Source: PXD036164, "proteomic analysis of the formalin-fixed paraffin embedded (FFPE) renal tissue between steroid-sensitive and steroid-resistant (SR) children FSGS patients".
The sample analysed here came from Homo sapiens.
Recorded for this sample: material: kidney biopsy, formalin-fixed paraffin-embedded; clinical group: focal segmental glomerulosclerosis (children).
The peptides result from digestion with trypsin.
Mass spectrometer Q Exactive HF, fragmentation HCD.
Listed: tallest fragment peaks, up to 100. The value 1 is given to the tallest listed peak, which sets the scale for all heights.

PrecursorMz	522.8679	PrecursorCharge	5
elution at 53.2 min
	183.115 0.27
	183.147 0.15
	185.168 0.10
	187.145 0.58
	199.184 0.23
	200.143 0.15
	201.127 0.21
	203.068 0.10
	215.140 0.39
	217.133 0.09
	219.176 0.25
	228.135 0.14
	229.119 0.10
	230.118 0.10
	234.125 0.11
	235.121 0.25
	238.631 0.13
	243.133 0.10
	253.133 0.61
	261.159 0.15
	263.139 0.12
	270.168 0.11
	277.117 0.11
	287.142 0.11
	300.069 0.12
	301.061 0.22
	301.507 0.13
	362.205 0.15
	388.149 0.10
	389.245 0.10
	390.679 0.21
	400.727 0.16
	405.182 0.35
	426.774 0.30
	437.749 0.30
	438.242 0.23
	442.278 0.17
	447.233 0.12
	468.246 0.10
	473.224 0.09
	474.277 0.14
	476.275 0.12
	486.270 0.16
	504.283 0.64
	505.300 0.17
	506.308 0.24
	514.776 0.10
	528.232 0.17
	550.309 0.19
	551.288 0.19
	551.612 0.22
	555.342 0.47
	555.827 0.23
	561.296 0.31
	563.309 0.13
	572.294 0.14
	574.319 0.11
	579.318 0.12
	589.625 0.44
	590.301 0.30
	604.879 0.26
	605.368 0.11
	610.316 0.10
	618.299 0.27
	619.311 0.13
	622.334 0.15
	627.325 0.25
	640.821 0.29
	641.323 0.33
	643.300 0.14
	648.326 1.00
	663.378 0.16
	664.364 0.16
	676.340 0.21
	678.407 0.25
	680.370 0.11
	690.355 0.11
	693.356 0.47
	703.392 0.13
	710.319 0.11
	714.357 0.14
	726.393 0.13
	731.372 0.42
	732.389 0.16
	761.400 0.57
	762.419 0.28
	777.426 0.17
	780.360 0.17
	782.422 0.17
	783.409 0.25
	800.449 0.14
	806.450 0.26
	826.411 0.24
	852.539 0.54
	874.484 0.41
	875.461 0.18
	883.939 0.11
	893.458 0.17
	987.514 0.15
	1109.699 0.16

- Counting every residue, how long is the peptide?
  It contains 22 residues.

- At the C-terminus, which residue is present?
  Histidine (H)

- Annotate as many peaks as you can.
  - 253.133: y2
- 643.300: y5
- 780.360: y6
- 390.679: y6++
- 572.294: y9++
- 640.821: y10++
- 690.355: y11++
- 826.411: y14++
- 551.288: y14+++
- 883.939: y15++
- 589.625: y15+++
- 627.325: y16+++
- 277.117: b2
- 405.182: b3
- 618.299: b5
- 731.372: b6
- 235.121: y2-H2O
- 388.149: b3-NH3
- 714.357: b6-NH3
- 590.301: a5
- 641.323: y10++ isotope

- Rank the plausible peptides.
  FEQVNLLDSNAVHHIIHDFQPH (prob. 99%)

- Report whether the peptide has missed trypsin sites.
  None.

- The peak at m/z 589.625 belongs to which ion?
  What appears at m/z 589.625 is y15+++, namely the last 15 residues (DSNAVHHIIHDFQPH), charge 3+.

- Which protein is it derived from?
  Methionine adenosyltransferase 2 subunit beta (MAT2B, Q9NZL9), residues 67 to 88.